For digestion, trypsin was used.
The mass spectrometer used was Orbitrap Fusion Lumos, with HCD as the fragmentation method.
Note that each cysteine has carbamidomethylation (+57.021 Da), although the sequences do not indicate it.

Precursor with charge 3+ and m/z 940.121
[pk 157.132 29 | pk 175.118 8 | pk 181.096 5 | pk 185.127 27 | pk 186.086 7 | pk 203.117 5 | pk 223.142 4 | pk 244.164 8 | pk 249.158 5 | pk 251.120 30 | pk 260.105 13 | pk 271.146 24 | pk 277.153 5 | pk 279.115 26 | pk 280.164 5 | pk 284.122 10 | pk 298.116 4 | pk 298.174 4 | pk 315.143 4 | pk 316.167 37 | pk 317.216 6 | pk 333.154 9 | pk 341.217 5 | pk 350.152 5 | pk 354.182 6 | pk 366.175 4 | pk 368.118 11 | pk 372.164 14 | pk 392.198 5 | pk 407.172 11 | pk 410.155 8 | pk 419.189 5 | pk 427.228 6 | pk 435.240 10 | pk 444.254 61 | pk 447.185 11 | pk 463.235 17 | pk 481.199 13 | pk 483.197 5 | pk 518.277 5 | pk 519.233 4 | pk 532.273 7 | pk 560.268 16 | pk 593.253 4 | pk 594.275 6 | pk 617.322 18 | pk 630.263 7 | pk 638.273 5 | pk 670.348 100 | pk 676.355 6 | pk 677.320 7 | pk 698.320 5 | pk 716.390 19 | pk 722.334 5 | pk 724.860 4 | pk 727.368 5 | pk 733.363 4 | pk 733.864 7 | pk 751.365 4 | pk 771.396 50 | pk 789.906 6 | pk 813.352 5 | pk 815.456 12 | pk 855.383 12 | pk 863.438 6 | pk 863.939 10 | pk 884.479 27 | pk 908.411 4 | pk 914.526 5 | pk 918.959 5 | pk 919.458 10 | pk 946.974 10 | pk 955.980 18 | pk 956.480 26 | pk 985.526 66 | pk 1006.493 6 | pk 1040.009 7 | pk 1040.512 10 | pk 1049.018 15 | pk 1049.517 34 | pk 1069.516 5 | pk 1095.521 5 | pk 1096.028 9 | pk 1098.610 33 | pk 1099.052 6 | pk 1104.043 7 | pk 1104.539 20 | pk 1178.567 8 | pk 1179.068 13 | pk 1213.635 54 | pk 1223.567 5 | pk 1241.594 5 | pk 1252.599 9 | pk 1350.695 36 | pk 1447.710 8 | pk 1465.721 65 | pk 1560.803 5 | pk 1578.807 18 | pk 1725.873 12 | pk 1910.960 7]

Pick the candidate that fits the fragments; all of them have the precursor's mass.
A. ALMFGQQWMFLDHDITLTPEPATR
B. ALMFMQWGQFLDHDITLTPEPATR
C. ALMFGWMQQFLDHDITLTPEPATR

ALMFMQWGQFLDHDITLTPEPATR (B). Matches (b and y ions) = 19 for A, 25 for B and 19 for C.

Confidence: 0.99
Peak identities: 670.348 -> y6; 985.526 -> y9; 1465.721 -> y13; 444.254 -> y4; 1213.635 -> y11; 771.396 -> y7; 316.167 -> b3; 1350.695 -> y12; 1049.517 -> y18 2+ isotope; 1098.610 -> y10; 251.120 -> int(MF-CO); 157.132 -> a2; 884.479 -> y8; 185.127 -> b2; 956.480 -> y17 2+ isotope; 279.115 -> int(MF); 1104.539 -> y19-NH3 2+; 1578.807 -> y14; 955.980 -> y17 2+; 463.235 -> b4; 1049.018 -> y18 2+; 372.164 -> int(QWG); 481.199 -> int(LDHD); 260.105 -> int(MQ); 1179.068 -> y20 2+ isotope; 1725.873 -> y15; 407.172 -> int(FMQ); 368.118 -> int(DHD); 1040.512 -> y18-NH3 2+; 435.240 -> a4; 946.974 -> y17-H2O 2+; 863.939 -> y15 2+ isotope; 333.154 -> int(GQF); 410.155 -> int(MFM); 175.118 -> y1; 1447.710 -> y13-H2O; 1178.567 -> y20 2+; 1040.009 -> y18-H2O 2+; 1910.960 -> y17; 733.864 -> y13 2+ isotope; 186.086 -> int(GQ); 1104.043 -> y19-H2O 2+; 863.438 -> y15 2+; 427.228 -> y4-NH3; 789.906 -> y14 2+; 594.275 -> b5; 1560.803 -> y14-H2O; 722.334 -> b6; 392.198 -> int(LMF); 918.959 -> y16-NH3 2+; 733.363 -> y13 2+; 908.411 -> b7; 315.143 -> int(QW); 519.233 -> int(WGQF); 366.175 -> int(LDH); 593.253 -> int(FMQW)